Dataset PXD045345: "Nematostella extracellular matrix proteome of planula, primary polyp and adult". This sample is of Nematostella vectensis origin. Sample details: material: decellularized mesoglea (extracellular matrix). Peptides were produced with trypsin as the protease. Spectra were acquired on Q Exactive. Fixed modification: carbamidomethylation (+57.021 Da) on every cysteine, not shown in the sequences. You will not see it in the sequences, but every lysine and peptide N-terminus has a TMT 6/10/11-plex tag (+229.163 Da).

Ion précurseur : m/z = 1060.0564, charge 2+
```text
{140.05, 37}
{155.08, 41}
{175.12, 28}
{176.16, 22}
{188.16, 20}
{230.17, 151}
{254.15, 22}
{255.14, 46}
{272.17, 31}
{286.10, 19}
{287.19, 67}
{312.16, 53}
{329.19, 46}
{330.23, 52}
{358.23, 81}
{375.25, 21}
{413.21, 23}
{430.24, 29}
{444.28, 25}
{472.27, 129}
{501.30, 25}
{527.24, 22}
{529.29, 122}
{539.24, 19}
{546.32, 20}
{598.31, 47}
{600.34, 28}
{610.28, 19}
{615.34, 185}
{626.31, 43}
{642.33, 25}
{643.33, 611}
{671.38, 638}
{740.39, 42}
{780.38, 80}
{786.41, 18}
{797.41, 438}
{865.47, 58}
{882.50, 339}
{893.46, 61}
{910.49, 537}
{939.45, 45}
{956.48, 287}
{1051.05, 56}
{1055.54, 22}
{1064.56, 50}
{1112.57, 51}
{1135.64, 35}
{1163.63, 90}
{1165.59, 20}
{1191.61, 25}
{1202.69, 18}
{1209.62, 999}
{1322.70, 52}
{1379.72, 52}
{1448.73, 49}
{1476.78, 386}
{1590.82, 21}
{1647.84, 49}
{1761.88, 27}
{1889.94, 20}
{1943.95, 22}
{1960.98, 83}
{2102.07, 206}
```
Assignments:
  175.12 y1
  272.17 y2
  329.19 y3
  430.24 y4
  600.34 y6
  671.38 y7
  786.41 y8
  956.48 y10
  1055.54 y11
  1112.57 y12
  1209.62 y13
  1322.70 y14
  1379.72 y15
  1476.78 y16
  1590.82 y17
  1647.84 y18
  1761.88 y19
  287.19 b1
  358.23 b2
  472.27 b3
  529.29 b4
  643.33 b5
  740.39 b6
  797.41 b7
  910.49 b8
  1064.56 b10
  1163.63 b11
  1448.73 b14
  255.14 y2-NH3
  312.16 y3-NH3
  413.21 y4-NH3
  939.45 y10-NH3
  1191.61 y13-H2O
  626.31 b5-NH3
  780.38 b7-NH3
  893.46 b8-NH3
  330.23 a2
  444.28 a3
  501.30 a4
  615.34 a5
  882.50 a8
  1135.64 a11
  1051.05 prec-H2O++
  155.08 int(PG)
  254.15 int(PGV)
  286.10 int(P[Oxidation]GD)
  527.24 int(P[Oxidation]GDAGL)
  539.24 int(PGVP[Oxidation]GD)
  230.17 tag ion
Peptide candidates: {"GANGNPGIPGVP[Oxidation]GDAGLTGPR": 0.75, "something else": 0.25}